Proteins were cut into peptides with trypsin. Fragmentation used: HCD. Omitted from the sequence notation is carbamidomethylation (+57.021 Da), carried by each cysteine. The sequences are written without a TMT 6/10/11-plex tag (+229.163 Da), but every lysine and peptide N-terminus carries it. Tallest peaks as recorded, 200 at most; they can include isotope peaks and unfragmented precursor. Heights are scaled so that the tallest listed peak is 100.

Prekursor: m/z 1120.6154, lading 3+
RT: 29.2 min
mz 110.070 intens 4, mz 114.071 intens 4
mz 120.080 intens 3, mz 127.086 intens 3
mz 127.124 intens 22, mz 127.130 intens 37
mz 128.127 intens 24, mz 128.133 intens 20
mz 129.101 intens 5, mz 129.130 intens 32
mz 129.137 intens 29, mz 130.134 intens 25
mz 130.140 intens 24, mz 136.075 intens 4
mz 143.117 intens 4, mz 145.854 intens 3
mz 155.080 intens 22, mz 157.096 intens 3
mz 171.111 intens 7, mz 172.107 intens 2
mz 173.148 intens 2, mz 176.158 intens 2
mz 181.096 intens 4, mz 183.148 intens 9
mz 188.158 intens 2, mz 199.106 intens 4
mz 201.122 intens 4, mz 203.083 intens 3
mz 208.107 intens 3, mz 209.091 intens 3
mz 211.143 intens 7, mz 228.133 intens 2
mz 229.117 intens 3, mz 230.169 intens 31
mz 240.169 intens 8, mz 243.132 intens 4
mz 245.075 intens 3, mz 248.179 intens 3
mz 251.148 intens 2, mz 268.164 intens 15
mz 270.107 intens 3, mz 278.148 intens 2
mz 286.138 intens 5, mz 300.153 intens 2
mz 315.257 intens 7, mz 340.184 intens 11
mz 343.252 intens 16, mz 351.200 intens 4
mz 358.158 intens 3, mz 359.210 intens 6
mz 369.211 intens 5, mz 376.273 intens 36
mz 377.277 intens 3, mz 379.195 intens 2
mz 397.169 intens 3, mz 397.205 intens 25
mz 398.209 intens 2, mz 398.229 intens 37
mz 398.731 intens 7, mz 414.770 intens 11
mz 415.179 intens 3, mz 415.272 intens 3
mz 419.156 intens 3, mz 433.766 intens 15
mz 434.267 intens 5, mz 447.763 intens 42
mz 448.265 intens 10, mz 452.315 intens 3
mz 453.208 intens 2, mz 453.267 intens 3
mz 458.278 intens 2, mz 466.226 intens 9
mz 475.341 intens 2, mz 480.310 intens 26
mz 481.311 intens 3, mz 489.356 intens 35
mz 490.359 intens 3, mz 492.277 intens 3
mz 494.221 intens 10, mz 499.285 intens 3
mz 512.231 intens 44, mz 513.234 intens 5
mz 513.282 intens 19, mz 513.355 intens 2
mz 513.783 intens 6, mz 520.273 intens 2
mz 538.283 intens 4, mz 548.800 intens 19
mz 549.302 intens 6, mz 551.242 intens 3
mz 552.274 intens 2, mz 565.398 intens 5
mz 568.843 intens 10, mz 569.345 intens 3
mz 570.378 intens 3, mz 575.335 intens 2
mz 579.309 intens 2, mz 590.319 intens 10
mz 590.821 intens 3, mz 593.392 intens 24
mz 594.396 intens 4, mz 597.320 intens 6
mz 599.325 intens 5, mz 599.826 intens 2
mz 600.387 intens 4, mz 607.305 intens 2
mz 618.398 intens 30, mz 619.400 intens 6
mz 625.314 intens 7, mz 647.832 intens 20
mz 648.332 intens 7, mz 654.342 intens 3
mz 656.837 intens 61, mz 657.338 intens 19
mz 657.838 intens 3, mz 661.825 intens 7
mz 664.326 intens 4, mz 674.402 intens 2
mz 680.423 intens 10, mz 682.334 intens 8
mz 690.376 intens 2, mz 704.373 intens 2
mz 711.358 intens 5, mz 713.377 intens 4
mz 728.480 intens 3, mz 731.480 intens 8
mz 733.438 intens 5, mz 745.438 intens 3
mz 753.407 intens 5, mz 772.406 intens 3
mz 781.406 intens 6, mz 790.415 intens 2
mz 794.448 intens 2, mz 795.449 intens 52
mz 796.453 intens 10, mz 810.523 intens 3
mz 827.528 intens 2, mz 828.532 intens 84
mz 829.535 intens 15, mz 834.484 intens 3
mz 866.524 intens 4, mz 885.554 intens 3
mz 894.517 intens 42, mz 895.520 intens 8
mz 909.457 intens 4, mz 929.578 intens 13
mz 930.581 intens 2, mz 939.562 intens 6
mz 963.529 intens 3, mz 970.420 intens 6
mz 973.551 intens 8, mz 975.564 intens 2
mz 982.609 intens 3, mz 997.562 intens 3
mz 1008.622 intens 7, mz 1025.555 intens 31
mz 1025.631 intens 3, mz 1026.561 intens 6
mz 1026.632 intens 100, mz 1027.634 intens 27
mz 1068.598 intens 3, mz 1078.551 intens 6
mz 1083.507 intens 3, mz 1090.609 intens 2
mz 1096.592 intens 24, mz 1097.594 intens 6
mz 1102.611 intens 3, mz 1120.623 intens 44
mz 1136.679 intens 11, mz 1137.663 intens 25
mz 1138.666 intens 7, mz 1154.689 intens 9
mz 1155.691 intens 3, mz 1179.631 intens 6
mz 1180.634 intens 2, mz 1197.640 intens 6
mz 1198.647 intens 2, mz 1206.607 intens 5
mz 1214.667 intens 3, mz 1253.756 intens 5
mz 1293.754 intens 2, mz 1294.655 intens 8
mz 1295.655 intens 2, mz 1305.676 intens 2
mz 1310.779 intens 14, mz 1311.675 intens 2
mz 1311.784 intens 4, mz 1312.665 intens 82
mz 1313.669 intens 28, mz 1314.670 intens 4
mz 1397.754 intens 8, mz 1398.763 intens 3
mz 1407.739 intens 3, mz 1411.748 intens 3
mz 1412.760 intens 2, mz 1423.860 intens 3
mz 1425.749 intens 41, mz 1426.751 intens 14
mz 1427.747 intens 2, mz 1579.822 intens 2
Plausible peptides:
  IHISDVMATDLPGLEDLGVQPTPLELK [near certain]
Formula: C145[13C]8H253N33[15N]2O46S; Error: -6.5 ppm; Bond coverage: 23 of 26; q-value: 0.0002; Measured neutral mass: 3358.824 Da
Fragment matches:
mz,ion
376.273,y1
489.356,y2
618.398,y3
731.480,y4
828.532,y5
414.770,y5++
929.578,y6
1026.632,y7
1154.689,y8
1253.756,y9
1310.779,y10
1423.860,y11
343.252,b1
480.310,b2
593.392,b3
680.423,b4
795.449,b5
398.229,b5++
894.517,b6
447.763,b6++
1025.555,b7
513.282,b7++
1096.592,b8
548.800,b8++
1197.640,b9
599.325,b9++
1312.665,b10
656.837,b10++
1425.749,b11
713.377,b11++
1579.822,b13
790.415,b13++
600.387,y3-H2O
810.523,y5-H2O
1008.622,y7-H2O
1136.679,y8-H2O
1137.663,y8-NH3
568.843,y8-H2O++
1293.754,y10-NH3
1179.631,b9-H2O
590.319,b9-H2O++
1294.655,b10-H2O
647.832,b10-H2O++
1407.739,b11-H2O
704.373,b11-H2O++
781.406,b13-H2O++
315.257,a1
452.315,a2
565.398,a3
866.524,a6
997.562,a7
1068.598,a8
1397.754,a11
127.086,int(PG-CO)
129.101,int(GV-CO)
143.117,int(GL-CO)
155.080,int(PG)
157.096,int(GV)
171.111,int(GL)
181.096,int(PT-H2O)
183.148,int(LP-CO)
199.106,int(PT)
201.122,int(IS)
203.083,int(MA)
211.143,int(LP)
228.133,int(VQ)
229.117,int(DL)
243.132,int(LE)
245.075,int(ED)
251.148,int(HI)
268.164,int(LPG)
286.138,int(DLG)
300.153,int(GLE)
340.184,int(PLE)
358.158,int(LED)
397.205,int(PGLE)
415.179,int(GLED)
419.156,int(MATD)
453.208,int(HISD)
453.267,int(PLEL)
512.231,int(PGLED)
538.283,int(PTPLE)
625.314,int(PGLEDL)
110.070,H immonium
230.169,intact tag
127.124,reporter
127.130,reporter
128.127,reporter
128.133,reporter
129.130,reporter
129.137,reporter
130.134,reporter
130.140,reporter
377.277,y1 iso1
398.209,int(PGLE) iso1
398.731,b5++ iso1
415.272,y5++ iso1
448.265,b6++ iso1
481.311,b2 iso1
490.359,y2 iso1
513.234,int(PGLED) iso1
513.783,b7++ iso1
549.302,b8++ iso1
569.345,y8-H2O++ iso1
590.821,b9-H2O++ iso1
594.396,b3 iso1
599.826,b9++ iso1
619.400,y3 iso1
648.332,b10-H2O++ iso1
657.338,b10++ iso1
657.838,b10++ iso2
796.453,b5 iso1
829.535,y5 iso1
895.520,b6 iso1
930.581,y6 iso1
1026.561,b7 iso1
1027.634,y7 iso1
1097.594,b8 iso1
1138.666,y8-NH3 iso1
1155.691,y8 iso1
1180.634,b9-H2O iso1
1198.647,b9 iso1
1295.655,b10-H2O iso1
1311.784,y10 iso1
1313.669,b10 iso1
1314.670,b10 iso2
1398.763,a11 iso1
1426.751,b11 iso1
1427.747,b11 iso2